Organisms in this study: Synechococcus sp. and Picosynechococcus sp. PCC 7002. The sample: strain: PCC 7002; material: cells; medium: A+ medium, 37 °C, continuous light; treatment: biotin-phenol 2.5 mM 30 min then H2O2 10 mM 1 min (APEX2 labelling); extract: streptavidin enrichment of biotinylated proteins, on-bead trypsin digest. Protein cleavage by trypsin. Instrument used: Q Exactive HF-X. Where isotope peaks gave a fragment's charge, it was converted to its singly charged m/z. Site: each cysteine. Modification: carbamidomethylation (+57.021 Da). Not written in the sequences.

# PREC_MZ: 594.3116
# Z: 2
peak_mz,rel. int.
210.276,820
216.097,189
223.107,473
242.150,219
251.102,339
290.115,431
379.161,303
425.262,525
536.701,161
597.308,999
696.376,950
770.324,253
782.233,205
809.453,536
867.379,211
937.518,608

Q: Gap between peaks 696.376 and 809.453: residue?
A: Between the peaks lies a gap of 113.077, matching leucine or isoleucine (L/I), for which the residue mass is 113.084.

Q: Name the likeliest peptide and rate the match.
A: YSGALVGDLHR - high, 98%

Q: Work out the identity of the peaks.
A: y5 at 597.308; y6 at 696.376; y9 at 937.518; y7 at 809.453; y3 at 425.262; a2 at 223.107; b3-H2O at 290.115; b2 at 251.102; b4 at 379.161; internal GAL at 242.150; internal SGA at 216.097